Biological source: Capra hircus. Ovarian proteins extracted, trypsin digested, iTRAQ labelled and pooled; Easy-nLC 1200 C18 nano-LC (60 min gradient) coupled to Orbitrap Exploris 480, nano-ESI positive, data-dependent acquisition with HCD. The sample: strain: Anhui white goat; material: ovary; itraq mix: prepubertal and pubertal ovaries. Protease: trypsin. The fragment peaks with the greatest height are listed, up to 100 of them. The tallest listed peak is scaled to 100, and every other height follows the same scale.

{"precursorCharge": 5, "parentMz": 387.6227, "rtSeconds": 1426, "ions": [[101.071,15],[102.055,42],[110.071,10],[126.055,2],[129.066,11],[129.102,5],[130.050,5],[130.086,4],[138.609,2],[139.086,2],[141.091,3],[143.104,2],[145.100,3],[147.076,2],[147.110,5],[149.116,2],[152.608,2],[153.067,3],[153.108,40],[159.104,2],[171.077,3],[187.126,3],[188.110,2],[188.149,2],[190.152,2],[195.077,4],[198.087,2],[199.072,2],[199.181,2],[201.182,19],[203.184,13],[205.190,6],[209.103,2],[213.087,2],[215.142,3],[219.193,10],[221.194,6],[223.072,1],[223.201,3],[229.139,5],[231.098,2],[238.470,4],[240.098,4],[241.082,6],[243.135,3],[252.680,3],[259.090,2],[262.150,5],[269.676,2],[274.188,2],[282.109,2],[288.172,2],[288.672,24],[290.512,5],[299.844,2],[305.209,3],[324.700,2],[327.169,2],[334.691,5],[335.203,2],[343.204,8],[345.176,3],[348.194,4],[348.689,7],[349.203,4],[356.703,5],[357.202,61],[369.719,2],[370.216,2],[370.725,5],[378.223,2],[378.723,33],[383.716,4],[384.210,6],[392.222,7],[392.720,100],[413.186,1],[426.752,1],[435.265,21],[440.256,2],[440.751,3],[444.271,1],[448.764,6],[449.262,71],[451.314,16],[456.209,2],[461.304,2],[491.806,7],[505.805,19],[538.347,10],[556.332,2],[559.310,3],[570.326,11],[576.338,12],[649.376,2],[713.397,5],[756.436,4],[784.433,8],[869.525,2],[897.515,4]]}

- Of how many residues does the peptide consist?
  Its length is 11 residues.

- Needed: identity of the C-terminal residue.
  Lysine, written K.

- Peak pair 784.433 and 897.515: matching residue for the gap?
  The gap amounts to 113.082; the matching residue is leucine or isoleucine (L/I) at residue mass 113.084.

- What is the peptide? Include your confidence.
  [iTRAQ8plex]-RDHALLEEQSK[iTRAQ8plex]
Match probability: 99%

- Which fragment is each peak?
  Imm-Q = 101.07 | Imm-E = 102.06 | Imm-H = 110.07 | internal-HA = 209.10 | internal-EE-CO = 231.10 | b3(3+) = 238.47 | internal-EE-H2O = 241.08 | internal-LE = 243.14 | internal-EE = 259.09 | b4(3+) = 262.15 | y2(2+) = 269.68 | b2(2+) = 288.67 | b5(3+) = 299.84 | cleaved tag = 305.21 | y3-H2O(2+) = 324.70 | b3-H2O(2+) = 348.19 | b3-NH3(2+) = 348.69 | b3(2+) = 357.20 | b4-H2O(2+) = 383.72 | b4-NH3(2+) = 384.21 | b4(2+) = 392.72 | b5-H2O(2+) = 440.26 | b5-NH3(2+) = 440.75 | b5(2+) = 449.26 | y1 = 451.31 | b6(2+) = 505.81 | y2 = 538.35 | b2-NH3 = 559.31 | b7(2+) = 570.33 | b2 = 576.34 | y3-NH3 = 649.38 | b3 = 713.40 | a4 = 756.44 | b4 = 784.43 | a5 = 869.53 | b5 = 897.52

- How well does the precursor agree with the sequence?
  The deviation from the calculated m/z of 387.6241 is -3.7 ppm.